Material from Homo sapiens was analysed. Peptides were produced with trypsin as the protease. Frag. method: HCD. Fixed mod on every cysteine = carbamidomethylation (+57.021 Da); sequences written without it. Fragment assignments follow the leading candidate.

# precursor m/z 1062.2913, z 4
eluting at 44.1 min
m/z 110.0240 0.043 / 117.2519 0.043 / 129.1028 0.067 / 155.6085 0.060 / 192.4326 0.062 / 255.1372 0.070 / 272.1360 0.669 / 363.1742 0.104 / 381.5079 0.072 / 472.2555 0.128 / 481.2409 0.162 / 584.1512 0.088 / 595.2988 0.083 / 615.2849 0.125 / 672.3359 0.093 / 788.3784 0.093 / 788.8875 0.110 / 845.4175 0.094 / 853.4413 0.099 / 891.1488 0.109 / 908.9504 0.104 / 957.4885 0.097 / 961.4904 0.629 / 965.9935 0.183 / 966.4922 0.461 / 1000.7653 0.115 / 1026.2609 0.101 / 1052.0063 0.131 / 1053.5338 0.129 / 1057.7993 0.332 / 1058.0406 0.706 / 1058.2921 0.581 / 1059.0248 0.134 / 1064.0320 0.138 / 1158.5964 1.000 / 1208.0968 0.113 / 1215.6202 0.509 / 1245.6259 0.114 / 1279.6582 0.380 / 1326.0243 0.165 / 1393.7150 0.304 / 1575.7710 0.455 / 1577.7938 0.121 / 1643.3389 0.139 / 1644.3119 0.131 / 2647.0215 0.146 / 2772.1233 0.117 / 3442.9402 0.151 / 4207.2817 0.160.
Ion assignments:
| m/z | ion |
|---|---|
| 129.1028 | y1-H2O |
| 272.1360 | b2 |
| 472.2555 | y4 |
| 481.2409 | b9++ |
| 595.2988 | b11++ |
| 615.2849 | int(PMATVD) |
| 672.3359 | b13-H2O++ |
| 788.3784 | b15++ |
| 853.4413 | y22+++ |
| 891.1488 | y23+++ |
| 957.4885 | b18-NH3++ |
| 961.4904 | b9 |
| 965.9935 | b18++ |
| 1057.7993 | parent-H2O++++ |
| 1058.0406 | parent-NH3++++ |
| 1058.2921 | parent-NH3++++ 13C |
| 1158.5964 | y20++ |
| 1215.6202 | y21++ |
| 1279.6582 | y22++ |
| 1393.7150 | y24++ |
| 1575.7710 | b15 |
| 1643.3389 | y29++ |
Putative peptide: RDPPNGPNLPMATVDIKNPEITTNRFYGPQVNNISHTK, low